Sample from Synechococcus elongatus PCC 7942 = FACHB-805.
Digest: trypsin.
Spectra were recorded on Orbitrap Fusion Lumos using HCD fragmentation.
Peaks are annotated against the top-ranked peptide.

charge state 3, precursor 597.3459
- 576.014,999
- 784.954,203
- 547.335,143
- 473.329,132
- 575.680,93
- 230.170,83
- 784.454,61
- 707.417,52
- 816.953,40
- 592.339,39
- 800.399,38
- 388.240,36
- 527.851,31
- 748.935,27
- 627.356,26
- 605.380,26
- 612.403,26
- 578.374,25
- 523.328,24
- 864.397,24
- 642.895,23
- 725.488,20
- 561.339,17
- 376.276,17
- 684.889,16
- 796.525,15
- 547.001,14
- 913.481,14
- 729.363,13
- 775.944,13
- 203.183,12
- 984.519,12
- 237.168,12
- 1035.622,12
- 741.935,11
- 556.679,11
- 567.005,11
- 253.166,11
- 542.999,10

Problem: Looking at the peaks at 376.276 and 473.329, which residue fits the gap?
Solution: The gap equals 97.053 and corresponds to proline (P), which has a residue mass of 97.053.

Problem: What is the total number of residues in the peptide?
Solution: The peptide has 12 residues.

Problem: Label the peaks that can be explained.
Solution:
376.276	y1
473.329	y2
237.168	y2²⁺
527.851	y8²⁺
578.374	y9²⁺
642.895	y10²⁺
707.417	y11²⁺
864.397	b6
612.403	y3-NH3
725.488	y4-NH3
796.525	y5-NH3
729.363	b5-CH4SO
800.399	b6-CH4SO
913.481	b7-CH4SO
984.519	b8-CH4SO
576.014	precursor-CH4SO³⁺
230.170	cleaved tag

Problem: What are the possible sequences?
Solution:
#1 (tmt)-M(ox)EETGALALRPK(tmt) (confidence 99%)